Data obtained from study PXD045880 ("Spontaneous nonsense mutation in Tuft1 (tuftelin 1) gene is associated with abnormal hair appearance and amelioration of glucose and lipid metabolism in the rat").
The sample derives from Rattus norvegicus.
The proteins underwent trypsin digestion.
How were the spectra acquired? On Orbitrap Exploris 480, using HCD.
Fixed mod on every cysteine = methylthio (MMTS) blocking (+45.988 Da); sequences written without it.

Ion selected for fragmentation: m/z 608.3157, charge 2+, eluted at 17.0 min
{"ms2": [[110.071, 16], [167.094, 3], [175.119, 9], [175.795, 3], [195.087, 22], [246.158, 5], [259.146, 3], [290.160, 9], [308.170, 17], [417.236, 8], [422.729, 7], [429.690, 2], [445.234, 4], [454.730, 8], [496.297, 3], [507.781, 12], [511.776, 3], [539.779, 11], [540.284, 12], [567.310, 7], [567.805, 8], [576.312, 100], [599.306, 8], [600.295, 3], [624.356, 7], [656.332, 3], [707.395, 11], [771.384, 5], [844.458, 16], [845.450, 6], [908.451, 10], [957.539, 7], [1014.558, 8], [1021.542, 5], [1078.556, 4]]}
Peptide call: HGIHM(ox)QHIAR (99%)
Modifications: oxidation on M5
Elemental formula: C51H82N20O13S
Calculated monoisotopic mass: 1214.6091 Da
Error: +6.4 ppm
Share of listed intensity explained: 89%
Cleavages seen: 8 of 9
Source protein: Low molecular weight phosphotyrosine protein phosphatase (Acp1, P41498)
Position in protein: 67-76
Taxon: Rattus norvegicus
Order not shown by the fragments: H7-I8
Assigned peaks: parent-CH4SO^2+ = 576.312, b2 = 195.087, b3 = 308.170, imm(H) = 110.071, y7-CH4SO = 844.458, y9^2+ M+1 = 540.284, y9-CH4SO^2+ = 507.781, y9^2+ = 539.779, y6-CH4SO = 707.395, y7 = 908.451, b3-H2O = 290.160, y1 = 175.119, y7^2+ = 454.730, a4 = 417.236, parent-H2O^2+ = 599.306, y9-CH4SO = 1014.558, y8-CH4SO = 957.539, y5 = 624.356, y7-CH4SO^2+ = 422.729, y8 = 1021.542, y6 = 771.384, y2 = 246.158, b4 = 445.234, y9 = 1078.556, y4 = 496.297, a2 = 167.094